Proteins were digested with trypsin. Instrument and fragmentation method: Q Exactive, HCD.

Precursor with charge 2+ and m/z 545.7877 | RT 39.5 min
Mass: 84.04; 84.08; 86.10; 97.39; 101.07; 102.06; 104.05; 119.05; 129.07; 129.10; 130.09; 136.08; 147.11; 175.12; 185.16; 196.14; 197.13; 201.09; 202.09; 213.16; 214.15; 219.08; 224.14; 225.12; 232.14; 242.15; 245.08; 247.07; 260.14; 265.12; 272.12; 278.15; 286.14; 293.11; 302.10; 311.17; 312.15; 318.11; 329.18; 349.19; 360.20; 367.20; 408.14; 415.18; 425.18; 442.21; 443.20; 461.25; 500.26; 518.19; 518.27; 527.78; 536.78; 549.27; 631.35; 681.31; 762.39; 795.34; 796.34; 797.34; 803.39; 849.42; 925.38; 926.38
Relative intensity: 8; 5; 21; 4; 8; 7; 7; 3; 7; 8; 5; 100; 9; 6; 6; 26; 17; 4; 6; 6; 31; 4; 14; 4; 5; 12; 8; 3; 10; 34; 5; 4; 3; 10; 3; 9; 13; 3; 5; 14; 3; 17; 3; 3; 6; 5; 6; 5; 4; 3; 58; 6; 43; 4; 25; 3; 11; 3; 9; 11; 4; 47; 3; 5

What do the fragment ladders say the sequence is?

Taking the precursor at m/z 545.7877 with its charge of 2+, we get a neutral mass of 1089.561 Da.

We read the y series from the C-terminus, starting from water plus a proton (19.018):
y1 175.12: +156.10 = R
y2 232.14: +57.02 = G
y3 360.20: +128.06 = Q
y4 461.25: +101.05 = T
y5 518.27: +57.02 = G
y6 631.35: +113.08 = L/I
y7 762.39: +131.04 = M
y8 849.42: +87.03 = S
Subtract the last y ion from the whole peptide (MH+): 241.15 = perhaps L/I + Q (order unknown)

The b-ion series, read from the N-terminus, with a start of 1.007 (one proton):
b2 242.15: +241.14 = perhaps L/I + Q (order unknown)
b3 329.18: +87.03 = S

These singly charged ions give only part of the sequence: [241.14]SMLGTQGR. I and L are not distinguished.

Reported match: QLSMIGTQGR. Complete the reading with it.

QL weighs 241.143, for the gap of 241.14.
Its calculated mass is 1089.560 Da, and the precursor gives 1089.561.

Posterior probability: 0.99
Peaks accounted for:
518.27: y5
849.42: y8
536.78: p-H2O²⁺
214.15: a2
631.35: y6
86.10: imm(L/I)
224.14: b2-H2O
312.15: b3-NH3
242.15: b2
762.39: y7
311.17: b3-H2O
101.07: a1
84.04: imm(Q-NH3)
104.05: imm(M)
175.12: y1
443.20: b4-NH3
232.14: y2
461.25: y4
329.18: b3
442.21: b4-H2O
219.08: int(SM)
225.12: b2-NH3
500.26: y5-H2O
360.20: y3
Further peaks fit a co-eluting peptide: YEDMAEAMK [z=2] - y1 147.11, y2 278.15, b2 293.11, y3 349.19, b3 408.14, y5 549.27, y7 795.34